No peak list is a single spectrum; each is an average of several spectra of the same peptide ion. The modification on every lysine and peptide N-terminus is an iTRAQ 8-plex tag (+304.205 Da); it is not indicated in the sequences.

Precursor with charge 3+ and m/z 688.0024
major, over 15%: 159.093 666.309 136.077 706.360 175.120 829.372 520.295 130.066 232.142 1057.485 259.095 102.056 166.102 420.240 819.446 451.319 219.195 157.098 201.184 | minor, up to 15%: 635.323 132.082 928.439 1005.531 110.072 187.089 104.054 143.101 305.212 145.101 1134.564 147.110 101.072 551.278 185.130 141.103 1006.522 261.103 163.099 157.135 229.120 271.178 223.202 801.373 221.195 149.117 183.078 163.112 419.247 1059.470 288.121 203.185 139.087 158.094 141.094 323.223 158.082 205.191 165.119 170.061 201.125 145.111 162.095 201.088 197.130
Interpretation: DMDYVEWLADTMIR - 99%
Modified residues: only the fixed ones | Molecular formula: C84[13C]7H140N21[15N]O28S2 | Calculated mass: 2060.9854 Da | Share of listed intensity explained: 62% | Protein: Protease 3 (ptrA, P05458) | Protein's organism: Escherichia coli
Labelled peaks: [(159.09, "immonium W"), (666.31, "b3+"), (136.08, "immonium Y"), (706.36, "y6+"), (175.12, "y1+"), (829.37, "b4+"), (520.30, "y4+"), (1057.49, "b6+"), (102.06, "immonium E"), (420.24, "b1+"), (819.45, "y7+"), (635.32, "y5+"), (928.44, "b5+"), (1005.53, "y8+"), (104.05, "immonium M"), (305.21, "cleaved tag"), (1134.56, "y9+"), (551.28, "b2+"), (185.13, "internal-LA"), (1006.52, "y8+ isotope"), (157.14, "internal-LA-CO"), (229.12, "internal-VE"), (271.18, "y2-NH3+"), (801.37, "a4+"), (419.25, "y3+"), (288.12, "internal-ADT"), (158.09, "y1-NH3+"), (201.13, "internal-VE-CO")]

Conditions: Taxon: Escherichia coli. Fragmented using HCD.